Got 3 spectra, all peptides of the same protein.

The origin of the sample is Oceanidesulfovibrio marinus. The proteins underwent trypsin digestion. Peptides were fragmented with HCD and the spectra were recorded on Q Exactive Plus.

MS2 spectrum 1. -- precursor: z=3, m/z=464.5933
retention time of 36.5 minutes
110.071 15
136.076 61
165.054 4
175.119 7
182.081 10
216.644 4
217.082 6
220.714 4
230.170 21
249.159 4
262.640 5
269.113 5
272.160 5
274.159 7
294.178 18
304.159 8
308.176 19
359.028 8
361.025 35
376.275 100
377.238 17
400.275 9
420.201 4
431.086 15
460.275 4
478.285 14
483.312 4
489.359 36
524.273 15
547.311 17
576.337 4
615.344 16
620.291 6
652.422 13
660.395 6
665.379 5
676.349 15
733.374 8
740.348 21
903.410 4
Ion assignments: 376.275 y1; 489.359 y2; 652.422 y3; 377.238 b1; 524.273 b2; 740.348 b4; 903.410 b5; 460.275 b2-64; 676.349 b4-64; 217.082 TD internal; 136.076 Imm-Y; 230.170 cleaved tag
Proposed peptide: (tmt)-FM(ox)TDYLK(tmt)
Confidence in the match: confident

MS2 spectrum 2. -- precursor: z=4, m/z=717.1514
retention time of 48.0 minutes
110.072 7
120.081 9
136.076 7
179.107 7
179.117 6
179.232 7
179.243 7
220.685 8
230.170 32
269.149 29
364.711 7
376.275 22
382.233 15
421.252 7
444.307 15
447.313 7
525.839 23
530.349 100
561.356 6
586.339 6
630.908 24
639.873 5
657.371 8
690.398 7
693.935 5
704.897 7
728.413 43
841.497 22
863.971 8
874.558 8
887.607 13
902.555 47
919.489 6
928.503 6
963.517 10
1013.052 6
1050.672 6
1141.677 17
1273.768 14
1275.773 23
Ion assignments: 376.275 y1; 447.313 y2; 561.356 y3; 690.398 y4; 1141.677 y8; 639.873 y9^2+; 863.971 y13^2+; 963.517 y15^2+; 1013.052 y16^2+; 586.339 b4; 657.371 b5; 728.413 b6; 841.497 b7; 919.489 y14-17^2+; 110.072 Imm-H; 136.076 Imm-Y; 230.170 cleaved tag
Proposed peptide: (tmt)-AGIDAAIVAQDAVYHPQLIENAK(tmt)
Confidence in the match: confident

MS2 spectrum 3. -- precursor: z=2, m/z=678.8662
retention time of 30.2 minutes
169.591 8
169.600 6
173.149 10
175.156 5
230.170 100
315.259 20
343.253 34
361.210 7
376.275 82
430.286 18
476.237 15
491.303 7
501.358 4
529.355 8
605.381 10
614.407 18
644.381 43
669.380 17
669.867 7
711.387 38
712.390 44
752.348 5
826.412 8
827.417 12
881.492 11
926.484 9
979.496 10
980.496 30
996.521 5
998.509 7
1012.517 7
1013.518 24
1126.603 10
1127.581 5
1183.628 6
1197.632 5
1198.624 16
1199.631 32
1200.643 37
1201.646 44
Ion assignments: 376.275 y1; 605.381 y4; 881.492 y6; 996.521 y7; 361.210 b1; 476.237 b2; 752.348 b4; 979.496 y7-17; 230.170 cleaved tag
Proposed peptide: (tmt)-MDFEGATK(tmt)
Confidence in the match: confident

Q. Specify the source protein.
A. Branched-chain amino acid ABC transporter substrate-binding protein (DQK91_04950, A0A6P1ZNW6).

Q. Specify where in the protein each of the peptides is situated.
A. FMTDYLK (157-163), AGIDAAIVAQDAVYHPQLIENAK (243-265), MDFEGATK (334-341).

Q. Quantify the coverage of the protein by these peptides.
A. 10% of the sequence (38 out of 377 residues).